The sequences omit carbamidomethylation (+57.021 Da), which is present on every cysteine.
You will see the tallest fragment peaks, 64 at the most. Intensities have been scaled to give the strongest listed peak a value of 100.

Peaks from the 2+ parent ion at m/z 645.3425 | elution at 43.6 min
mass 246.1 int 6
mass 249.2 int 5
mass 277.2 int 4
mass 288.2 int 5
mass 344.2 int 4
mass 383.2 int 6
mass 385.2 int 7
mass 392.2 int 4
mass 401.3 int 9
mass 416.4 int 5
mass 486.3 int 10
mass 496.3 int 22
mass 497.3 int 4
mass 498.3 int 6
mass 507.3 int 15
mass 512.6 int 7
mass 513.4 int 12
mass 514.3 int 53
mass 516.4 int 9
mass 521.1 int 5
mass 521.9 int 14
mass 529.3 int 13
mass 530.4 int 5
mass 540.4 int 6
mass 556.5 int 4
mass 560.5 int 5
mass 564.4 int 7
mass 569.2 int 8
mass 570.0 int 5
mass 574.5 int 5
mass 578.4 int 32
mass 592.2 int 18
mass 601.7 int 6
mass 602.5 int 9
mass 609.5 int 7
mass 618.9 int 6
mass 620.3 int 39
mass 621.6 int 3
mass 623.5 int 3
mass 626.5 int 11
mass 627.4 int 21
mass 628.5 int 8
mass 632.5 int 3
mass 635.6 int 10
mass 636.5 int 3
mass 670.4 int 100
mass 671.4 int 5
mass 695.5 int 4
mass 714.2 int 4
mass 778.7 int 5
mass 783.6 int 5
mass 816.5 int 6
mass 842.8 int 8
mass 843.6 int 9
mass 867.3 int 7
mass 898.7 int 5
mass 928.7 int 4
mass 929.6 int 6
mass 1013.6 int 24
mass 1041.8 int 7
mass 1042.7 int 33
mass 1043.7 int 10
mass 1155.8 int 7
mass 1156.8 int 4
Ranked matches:
- YLDDIPVADIR (almost certain, 99%)
Chemical formula: C58H92N14O19; Theoretical neutral mass: 1288.6663 Da; Bonds covered: 6 of 10; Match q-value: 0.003; Source protein: ATP synthase subunit alpha (atpA, P37808); Species: Bacillus subtilis; Precursor neutral mass: 1288.670 Da; Cleavage: one end was not made by the enzyme; Residues the ladder does not order: Y1-L2, P6-V7, A8-D9, I10-R11
Matched peaks:
a2: 249.2
b2: 277.2
y2: 288.2
y3-H2O: 385.2
b3: 392.2
b4: 507.3
b5-H2O: 602.5
b5: 620.3
y6: 670.4
y6 isotope: 671.4
y7: 783.6
b7: 816.5
y9: 1013.6

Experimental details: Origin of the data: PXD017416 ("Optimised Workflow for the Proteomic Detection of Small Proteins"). The biological source of the sample is Bacillus subtilis subsp. subtilis str. 168. The sample: strain: 168 trp+; material: cells (intracellular proteins); extract: Lys-C digest; method: LTQ Orbitrap Elite, CID. Fragmentation was done with CID. Fragments were measured at unit resolution, so match them within 0.5 m/z.